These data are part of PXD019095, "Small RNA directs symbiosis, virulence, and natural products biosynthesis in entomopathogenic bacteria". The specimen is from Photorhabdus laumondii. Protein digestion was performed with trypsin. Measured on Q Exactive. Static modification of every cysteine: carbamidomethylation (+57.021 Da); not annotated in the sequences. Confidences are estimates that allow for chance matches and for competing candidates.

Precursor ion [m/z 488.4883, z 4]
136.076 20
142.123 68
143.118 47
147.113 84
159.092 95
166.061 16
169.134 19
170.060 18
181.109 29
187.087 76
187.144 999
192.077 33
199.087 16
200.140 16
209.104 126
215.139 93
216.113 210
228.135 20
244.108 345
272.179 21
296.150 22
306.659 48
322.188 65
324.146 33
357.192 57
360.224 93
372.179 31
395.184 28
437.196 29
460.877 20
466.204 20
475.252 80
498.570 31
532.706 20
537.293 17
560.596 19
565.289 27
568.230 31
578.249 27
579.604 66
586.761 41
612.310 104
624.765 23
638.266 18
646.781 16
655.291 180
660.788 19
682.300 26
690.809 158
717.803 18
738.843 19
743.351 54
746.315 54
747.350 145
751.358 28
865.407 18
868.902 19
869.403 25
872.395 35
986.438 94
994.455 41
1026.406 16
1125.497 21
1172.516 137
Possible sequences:
1. TIGWIAHWNEMHDGGVK | 99%
Molecular formula: C88H127N25O24S; Monoisotopic mass: 1949.9207 Da; Matched intensity: 83%; Bonds covered: 13 of 16; Taxon: Photorhabdus laumondii; Neutral mass: 1949.924 Da
What each peak is: a(2) (187.144) | int(GW) (244.108) | int(GW-CO) (216.113) | y(11) 2+ (655.291) | y(12) 2+ (690.809) | y(13) 2+ (747.350) | y(10) (1172.516) | int(AH) (209.104) | y(6) (612.310) | imm W (159.092) | y(9) (986.438) | b(2) (215.139) | y(4) (360.224) | y(1) (147.113) | y(5) (475.252) | y(15) 3+ (579.604) | int(IAH) (322.188) | int(IGW) (357.192) | y(7) (743.351) | y(6) 2+ (306.659) | y(10) 2+ (586.761) | y(8) (872.395) | int(HW) (324.146) | y(7) 2+ (372.179) | y(13) 3+ (498.570) | int(AH-CO) (181.109) | y(11) 3+ (437.196) | int(AHW) (395.184) | y(10)-NH3 2+ (578.249) | y(12)-NH3 2+ (682.300) | y(15) 2+ 13C (869.403) | int(HW-CO) (296.150) | y(12) 3+ (460.877) | y(15) 2+ (868.902) | b(12) 2+ (738.843) | y(14) 3+ (560.596) | y(11)-NH3 2+ (646.781)